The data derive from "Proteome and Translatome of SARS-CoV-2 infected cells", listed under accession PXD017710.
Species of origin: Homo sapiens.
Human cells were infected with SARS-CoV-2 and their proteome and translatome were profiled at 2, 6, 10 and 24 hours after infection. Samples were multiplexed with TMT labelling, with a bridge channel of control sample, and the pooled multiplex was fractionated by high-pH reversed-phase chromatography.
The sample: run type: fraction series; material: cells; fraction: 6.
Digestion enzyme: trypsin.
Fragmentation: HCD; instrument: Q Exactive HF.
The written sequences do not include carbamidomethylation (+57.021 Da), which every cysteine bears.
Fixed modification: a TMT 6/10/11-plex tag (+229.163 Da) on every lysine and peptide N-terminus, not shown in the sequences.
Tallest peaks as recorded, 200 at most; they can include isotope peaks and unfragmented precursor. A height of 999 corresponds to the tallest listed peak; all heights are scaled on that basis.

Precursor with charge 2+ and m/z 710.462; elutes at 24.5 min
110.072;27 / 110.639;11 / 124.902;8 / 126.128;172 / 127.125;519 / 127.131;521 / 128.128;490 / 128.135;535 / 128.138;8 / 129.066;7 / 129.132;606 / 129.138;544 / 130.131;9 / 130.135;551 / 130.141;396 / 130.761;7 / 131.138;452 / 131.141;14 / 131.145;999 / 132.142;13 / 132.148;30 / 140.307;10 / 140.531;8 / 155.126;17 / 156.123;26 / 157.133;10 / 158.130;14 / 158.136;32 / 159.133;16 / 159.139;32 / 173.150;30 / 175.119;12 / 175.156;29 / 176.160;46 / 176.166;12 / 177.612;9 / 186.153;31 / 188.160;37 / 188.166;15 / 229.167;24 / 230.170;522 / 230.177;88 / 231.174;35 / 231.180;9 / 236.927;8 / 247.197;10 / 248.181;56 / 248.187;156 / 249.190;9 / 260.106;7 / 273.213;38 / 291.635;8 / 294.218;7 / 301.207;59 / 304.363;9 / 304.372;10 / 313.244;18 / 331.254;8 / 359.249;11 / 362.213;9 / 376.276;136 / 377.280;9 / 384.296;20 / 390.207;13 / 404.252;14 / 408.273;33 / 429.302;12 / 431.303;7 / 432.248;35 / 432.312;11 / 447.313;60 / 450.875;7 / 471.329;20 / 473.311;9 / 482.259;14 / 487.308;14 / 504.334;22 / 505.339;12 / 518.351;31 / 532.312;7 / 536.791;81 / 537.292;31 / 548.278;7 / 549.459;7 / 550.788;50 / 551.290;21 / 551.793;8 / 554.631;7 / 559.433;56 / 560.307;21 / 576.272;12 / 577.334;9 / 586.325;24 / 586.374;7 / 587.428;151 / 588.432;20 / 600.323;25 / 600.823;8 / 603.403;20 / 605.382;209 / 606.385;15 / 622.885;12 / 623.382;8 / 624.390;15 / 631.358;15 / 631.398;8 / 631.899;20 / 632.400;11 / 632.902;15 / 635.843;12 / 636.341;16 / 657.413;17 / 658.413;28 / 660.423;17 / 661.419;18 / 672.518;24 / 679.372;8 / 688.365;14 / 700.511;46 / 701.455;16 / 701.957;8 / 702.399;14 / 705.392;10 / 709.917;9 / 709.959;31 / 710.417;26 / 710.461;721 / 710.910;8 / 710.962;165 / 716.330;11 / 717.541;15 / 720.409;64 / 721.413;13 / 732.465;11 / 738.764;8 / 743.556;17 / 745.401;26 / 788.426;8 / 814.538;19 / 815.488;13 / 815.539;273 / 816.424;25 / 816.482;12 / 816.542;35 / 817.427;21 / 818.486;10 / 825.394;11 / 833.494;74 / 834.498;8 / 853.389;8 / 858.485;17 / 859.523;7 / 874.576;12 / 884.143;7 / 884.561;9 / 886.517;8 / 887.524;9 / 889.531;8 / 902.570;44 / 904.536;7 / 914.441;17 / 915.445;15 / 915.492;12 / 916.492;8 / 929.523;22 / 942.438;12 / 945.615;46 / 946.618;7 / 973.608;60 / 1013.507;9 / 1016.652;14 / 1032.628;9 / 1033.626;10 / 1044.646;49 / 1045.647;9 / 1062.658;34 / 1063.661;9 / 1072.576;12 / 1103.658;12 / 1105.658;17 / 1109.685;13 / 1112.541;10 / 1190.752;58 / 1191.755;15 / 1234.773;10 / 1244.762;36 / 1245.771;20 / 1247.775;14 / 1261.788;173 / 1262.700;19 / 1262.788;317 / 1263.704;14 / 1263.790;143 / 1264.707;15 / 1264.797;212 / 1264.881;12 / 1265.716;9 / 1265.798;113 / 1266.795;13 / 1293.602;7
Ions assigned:
376.276 y1
447.313 y2
518.351 y3
605.382 y4
720.409 y5
833.494 y6
587.428 b1
700.511 b2
815.539 b3
902.570 b4
973.608 b5
487.308 b5^2
1044.646 b6
359.249 y1-NH3
429.302 y2-H2O
702.399 y5-H2O
815.488 y6-H2O
884.561 b4-H2O
559.433 a1
672.518 a2
874.576 a4
945.615 a5
1016.652 a6
701.455 parent-H2O^2
710.461 parent^2
230.170 tag ion
126.128 tag reporter
127.125 tag reporter
127.131 tag reporter
128.128 tag reporter
128.135 tag reporter
128.138 tag reporter
129.132 tag reporter
129.138 tag reporter
130.131 tag reporter
130.135 tag reporter
130.141 tag reporter
131.138 tag reporter
131.141 tag reporter
131.145 tag reporter
132.142 tag reporter iso1
132.148 tag reporter iso1
231.174 tag ion iso1
377.280 y1 iso1
588.432 b1 iso1
606.385 y4 iso1
701.957 parent-H2O^2 iso1
710.962 parent^2 iso1
721.413 y5 iso1
816.542 b3 iso1
834.498 y6 iso1
946.618 a5 iso1
1045.647 b6 iso1
Call: KLDSAAK
Conf.: confident
Alternative assignments: -
Explained intensity: 71%
Bonds covered: 6 of 6
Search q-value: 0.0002
Observed mass: 1418.909 Da